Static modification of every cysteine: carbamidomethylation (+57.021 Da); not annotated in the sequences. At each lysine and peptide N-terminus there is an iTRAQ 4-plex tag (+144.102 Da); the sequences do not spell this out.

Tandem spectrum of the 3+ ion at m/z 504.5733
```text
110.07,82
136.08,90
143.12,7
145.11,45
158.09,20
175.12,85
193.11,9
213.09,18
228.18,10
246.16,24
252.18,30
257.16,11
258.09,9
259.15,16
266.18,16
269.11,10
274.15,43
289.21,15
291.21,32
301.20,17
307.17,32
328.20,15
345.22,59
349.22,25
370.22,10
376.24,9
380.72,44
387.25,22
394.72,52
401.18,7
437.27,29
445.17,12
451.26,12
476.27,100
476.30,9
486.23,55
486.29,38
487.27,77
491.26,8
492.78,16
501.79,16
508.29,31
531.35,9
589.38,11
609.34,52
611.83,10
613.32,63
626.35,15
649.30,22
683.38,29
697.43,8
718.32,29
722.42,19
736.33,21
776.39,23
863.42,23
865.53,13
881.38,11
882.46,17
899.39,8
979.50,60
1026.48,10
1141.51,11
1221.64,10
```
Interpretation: EPDYSYHMAVR
Confidence in the match: 0.99
Other candidates: none close
Modified residues: only the fixed ones | Elemental formula: C64[13C]3H98N17[15N]O20S | Calculated mass: 1510.6996 Da | Mass error: -1.0 ppm | Intensity explained: 52% | Cleavages seen: 9 of 10 | Neutral mass: 1510.698 Da | Stretches of unproven order: A9-V10
Fragment ions: 110.07 is immonium H; 136.08 is immonium Y; 145.11 is whole tag; 158.09 is y1-NH3; 175.12 is y1; 213.09 is internal PD; 246.16 is a1; 257.16 is y2-NH3; 269.11 is internal HM; 274.15 is b1; 307.17 is y5++; 328.20 is y3-NH3; 345.22 is y3; 476.27 is y4; 486.23 is b3; 613.32 is y5; 649.30 is b4; 718.32 is b5-H2O; 736.33 is b5; 776.39 is y6; 863.42 is y7; 881.38 is b6-H2O; 899.39 is b6; 1026.48 is y8; 1141.51 is y9

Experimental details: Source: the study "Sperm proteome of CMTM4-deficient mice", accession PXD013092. The sample was taken from Mus musculus. Conditions of this sample: material: sperm; itraq mix: Cmtm4 knockout and wild type. The protein sample was treated with trypsin for digestion. The instrument in this experiment was Q Exactive.